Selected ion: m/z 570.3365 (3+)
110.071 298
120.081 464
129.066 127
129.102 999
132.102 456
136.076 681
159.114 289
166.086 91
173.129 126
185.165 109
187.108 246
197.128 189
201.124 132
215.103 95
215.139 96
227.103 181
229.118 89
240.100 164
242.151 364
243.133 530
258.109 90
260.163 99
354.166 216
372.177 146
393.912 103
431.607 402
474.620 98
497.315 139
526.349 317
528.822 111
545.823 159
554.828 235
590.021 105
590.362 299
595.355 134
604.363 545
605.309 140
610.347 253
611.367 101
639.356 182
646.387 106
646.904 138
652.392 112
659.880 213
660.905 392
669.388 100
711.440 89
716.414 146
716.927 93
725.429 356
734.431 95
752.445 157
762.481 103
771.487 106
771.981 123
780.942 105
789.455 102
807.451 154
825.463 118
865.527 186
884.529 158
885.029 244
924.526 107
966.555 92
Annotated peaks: 132.102 (y1), 260.163 (y2), 526.349 (b4), 752.445 (b6), 865.527 (b7), 497.315 (b8^2), 554.828 (b9^2), 604.363 (b10^2), 660.905 (b11^2), 725.429 (b12^2), 789.455 (b13^2), 242.151 (y2-H2O), 243.133 (y2-NH3), 372.177 (y3-NH3), 734.431 (b6-H2O), 545.823 (b9-H2O^2), 595.355 (b10-H2O^2), 652.392 (b11-NH3^2), 716.414 (b12-H2O^2), 780.942 (b13-NH3^2)
Sequence: QRLKPEIKDVIEQL
Conf.: confident, 99%
Other contenders: none
Modified residues: none | Bonds covered: 9 of 13 | Precursor neutral mass: 1707.988 Da

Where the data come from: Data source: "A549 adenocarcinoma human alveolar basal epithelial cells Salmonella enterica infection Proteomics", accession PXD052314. Species in the dataset: Escherichia coli and Homo sapiens. Sample conditions: strain: A549; material: cells. The peptides were analyzed without enzymatic digestion. Fragment spectra were generated by HCD and measured on Orbitrap Exploris 480.